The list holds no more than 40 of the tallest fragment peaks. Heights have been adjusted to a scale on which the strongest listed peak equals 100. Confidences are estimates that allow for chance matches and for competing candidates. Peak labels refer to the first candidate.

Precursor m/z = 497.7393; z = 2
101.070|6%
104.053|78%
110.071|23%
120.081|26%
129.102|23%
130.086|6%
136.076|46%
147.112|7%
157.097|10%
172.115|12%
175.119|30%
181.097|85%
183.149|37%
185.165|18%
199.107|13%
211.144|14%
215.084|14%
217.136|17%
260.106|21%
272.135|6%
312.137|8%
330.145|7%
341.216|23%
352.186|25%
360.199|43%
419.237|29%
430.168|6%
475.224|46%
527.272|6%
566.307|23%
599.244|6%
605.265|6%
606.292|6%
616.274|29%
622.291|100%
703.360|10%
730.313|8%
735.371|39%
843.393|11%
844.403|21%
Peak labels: 175.12 (y1) | 360.20 (y3) | 475.22 (y4) | 622.29 (y5) | 735.37 (y6) | 260.11 (b3) | 272.14 (y2-17) | 605.27 (y5-17) | 101.07 (a2) | 104.05 (immonium M) | 120.08 (immonium F)
Potential peptides:
* GAMLFDANR (prob. 0.90)
Modified residues: none | Chemical formula: C42H67N13O13S | Calculated mass: 993.4702 Da | Mass error: -6.2 ppm | Share of listed intensity explained: 42% | Neutral mass: 993.464 Da | Order not fixed by the main ion series: G1-M3, A7-N8

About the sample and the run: Sample organism: Drosophila melanogaster. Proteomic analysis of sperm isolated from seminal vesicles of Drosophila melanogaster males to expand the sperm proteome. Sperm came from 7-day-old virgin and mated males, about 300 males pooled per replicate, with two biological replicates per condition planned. Sperm in LDS buffer with reducing agent, 1D SDS-PAGE, in-gel trypsin digestion; nano C18 EASY-spray column, 120 min acetonitrile gradient; Q Exactive, data-dependent Top 20 MS/MS. Recorded for this sample: strain: w1118; material: sperm from seminal vesicles; time: 7 days old; medium: cornmeal medium. Enzymatic digestion was performed using trypsin. Data were collected on Q Exactive.